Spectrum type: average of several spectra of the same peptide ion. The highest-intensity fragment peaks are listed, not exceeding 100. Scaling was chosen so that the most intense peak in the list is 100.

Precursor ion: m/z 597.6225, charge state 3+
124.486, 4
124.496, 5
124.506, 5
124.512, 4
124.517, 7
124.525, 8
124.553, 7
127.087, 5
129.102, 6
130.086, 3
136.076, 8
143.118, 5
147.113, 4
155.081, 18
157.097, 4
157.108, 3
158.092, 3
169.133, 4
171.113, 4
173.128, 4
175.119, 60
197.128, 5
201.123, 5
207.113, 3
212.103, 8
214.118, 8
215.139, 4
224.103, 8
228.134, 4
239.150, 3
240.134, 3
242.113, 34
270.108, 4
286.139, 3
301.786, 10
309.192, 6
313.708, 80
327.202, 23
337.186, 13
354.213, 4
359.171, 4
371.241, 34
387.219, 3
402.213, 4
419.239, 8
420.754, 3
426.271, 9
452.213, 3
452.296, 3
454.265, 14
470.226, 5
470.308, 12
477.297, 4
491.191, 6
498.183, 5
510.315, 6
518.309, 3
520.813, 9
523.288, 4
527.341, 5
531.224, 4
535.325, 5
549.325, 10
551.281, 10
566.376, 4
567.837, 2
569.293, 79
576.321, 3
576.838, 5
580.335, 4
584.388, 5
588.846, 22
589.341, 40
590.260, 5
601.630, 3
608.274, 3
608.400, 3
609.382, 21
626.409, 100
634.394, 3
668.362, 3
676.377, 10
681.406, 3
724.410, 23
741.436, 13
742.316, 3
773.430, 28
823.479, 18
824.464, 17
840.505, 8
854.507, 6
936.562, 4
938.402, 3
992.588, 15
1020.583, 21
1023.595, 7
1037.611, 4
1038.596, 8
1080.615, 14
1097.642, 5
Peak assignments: y1 at 175.119; y3 at 419.239; y4 at 518.309; y5 at 589.341; y6 at 676.377; y7 at 773.430; y7^2 at 387.219; b2 at 214.118; b5 at 531.224; b7 at 742.316; y1-18 at 157.108; y1-17 at 158.092; y3-17 at 402.213
Hits:
* VNMGEPNFEPSAVPFR | 0.99
Chemical formula: C80H119N21O24S
Monoisotopic mass: 1789.8458 Da
Explained intensity: 16%
Bond coverage: 9 of 15
From protein: Diaminopimelate epimerase (dapF, P0A6K1)
Taxon: Escherichia coli

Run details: Taxon: Escherichia coli. The fragmentation method was HCD.